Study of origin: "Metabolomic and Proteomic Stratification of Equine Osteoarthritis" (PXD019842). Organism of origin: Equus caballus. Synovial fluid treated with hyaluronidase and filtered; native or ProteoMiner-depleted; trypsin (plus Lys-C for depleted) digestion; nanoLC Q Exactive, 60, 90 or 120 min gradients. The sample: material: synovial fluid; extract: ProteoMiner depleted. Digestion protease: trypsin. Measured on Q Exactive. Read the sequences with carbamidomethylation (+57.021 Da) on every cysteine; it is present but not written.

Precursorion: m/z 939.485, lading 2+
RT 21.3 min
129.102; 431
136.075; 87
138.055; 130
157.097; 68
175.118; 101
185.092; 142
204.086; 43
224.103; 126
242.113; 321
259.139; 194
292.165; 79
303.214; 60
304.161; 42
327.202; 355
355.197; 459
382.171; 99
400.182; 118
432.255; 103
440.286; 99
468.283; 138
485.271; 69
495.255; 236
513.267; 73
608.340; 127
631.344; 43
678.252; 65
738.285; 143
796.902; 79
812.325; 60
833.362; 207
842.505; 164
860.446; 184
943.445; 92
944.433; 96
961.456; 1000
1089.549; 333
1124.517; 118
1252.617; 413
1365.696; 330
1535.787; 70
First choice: GTPSGILYKPSSEEERK, probability 99%
Formula: C81H132N22O29 | Matched intensity: 75% | Species: Equus caballus | Residues whose order the peaks leave open: G1-T2, P3-S4, P10-E14, R16-K17
Peak identities:
129.102 → y1-H2O
136.075 → immonium Y
157.097 → PS-CO internal
185.092 → PS internal
224.103 → PSG-H2O internal
242.113 → PSG internal
292.165 → YK internal
303.214 → y2
355.197 → PSGI internal
382.171 → b5-H2O
400.182 → b5
432.255 → y3
468.283 → PSGIL internal
485.271 → a6
495.255 → b6-H2O
513.267 → b6
608.340 → b7-H2O
631.344 → PSGILY internal
860.446 → y15(2+)
943.445 → y8-H2O
944.433 → y8-NH3
961.456 → y8
1089.549 → y9
1252.617 → y10
1365.696 → y11
1535.787 → y13